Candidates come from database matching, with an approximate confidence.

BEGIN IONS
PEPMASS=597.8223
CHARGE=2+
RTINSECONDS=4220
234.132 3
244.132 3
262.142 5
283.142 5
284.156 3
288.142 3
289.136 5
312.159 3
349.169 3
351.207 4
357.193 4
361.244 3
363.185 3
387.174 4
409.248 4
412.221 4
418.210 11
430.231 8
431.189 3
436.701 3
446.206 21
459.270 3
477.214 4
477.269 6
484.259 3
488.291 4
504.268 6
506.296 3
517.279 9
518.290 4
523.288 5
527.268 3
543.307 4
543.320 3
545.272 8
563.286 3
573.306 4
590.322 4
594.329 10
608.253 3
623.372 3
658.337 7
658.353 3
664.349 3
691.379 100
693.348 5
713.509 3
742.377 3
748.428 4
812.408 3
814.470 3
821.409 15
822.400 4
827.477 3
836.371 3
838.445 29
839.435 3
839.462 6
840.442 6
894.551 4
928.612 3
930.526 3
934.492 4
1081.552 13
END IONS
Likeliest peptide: IGWFPANYVK (99%)
Modified residues: none; Chemical formula: C60H83N13O13; Monoisotopic mass: 1193.6233 Da; Error: +5.6 ppm; Intensity explained: 52%; Cleavages seen: 6 of 9; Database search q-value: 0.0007; Protein match: Intersectin-1 (ITSN1, Q15811); Residues: 1125-1134; Organism: Homo sapiens; Order not fixed by the main ion series: G2-W3, Y8-K10
Labelled peaks: 283.142 = int(PAN) | 357.193 = b3 | 409.248 = y3 | 446.206 = int(PANY) | 504.268 = b4 | 523.288 = y4 | 545.272 = int(PANYV) | 594.329 = y5 | 691.379 = y6 | 821.409 = y7-NH3 | 838.445 = y7 | 1081.552 = y9

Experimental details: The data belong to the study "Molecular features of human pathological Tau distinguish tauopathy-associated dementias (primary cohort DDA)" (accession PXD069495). Source organism: Homo sapiens. Sample conditions: material: cerebral cortex; clinical group: Alzheimer disease; extract: sarkosyl-insoluble fraction. The protein sample was treated with trypsin for digestion. Acquired on timsTOF Pro.